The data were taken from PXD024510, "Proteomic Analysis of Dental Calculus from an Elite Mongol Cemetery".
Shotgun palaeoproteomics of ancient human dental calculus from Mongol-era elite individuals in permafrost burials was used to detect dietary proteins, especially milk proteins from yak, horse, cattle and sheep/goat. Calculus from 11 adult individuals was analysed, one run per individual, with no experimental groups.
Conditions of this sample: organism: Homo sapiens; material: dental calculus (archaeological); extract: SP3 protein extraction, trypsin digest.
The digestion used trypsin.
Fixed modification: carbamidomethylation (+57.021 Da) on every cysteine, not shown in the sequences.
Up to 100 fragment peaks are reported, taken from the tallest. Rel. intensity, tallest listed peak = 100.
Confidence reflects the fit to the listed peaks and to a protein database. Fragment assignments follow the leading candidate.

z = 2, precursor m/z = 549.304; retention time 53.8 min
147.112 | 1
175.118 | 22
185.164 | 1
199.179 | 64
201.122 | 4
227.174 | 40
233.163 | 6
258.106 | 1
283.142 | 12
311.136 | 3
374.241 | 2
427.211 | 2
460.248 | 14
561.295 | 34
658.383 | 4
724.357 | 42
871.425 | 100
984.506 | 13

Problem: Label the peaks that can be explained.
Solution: 175.118 -> y1 +R, 460.248 -> y4 +GIN[+0.9840], 561.295 -> y5 +T, 724.357 -> y6 +Y, 871.425 -> y7 +F, 984.506 -> y8 +L, 227.174 -> b2 +IL, 374.241 -> b3 +F, 427.211 -> y7-H2O++, 199.179 -> a2, 283.142 -> int(FY-CO), 311.136 -> int(FY)

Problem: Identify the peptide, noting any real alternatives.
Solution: {"ILFYTGIN[+0.9840]R": "highly likely"}

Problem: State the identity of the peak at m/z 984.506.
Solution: The peak at m/z 984.506 is assigned to y8, which represents the last 8 residues (LFYTGINR), charge 1+.

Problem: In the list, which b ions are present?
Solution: b2 and b3.

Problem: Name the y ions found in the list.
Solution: y1, y4, y5, y6, y7 and y8.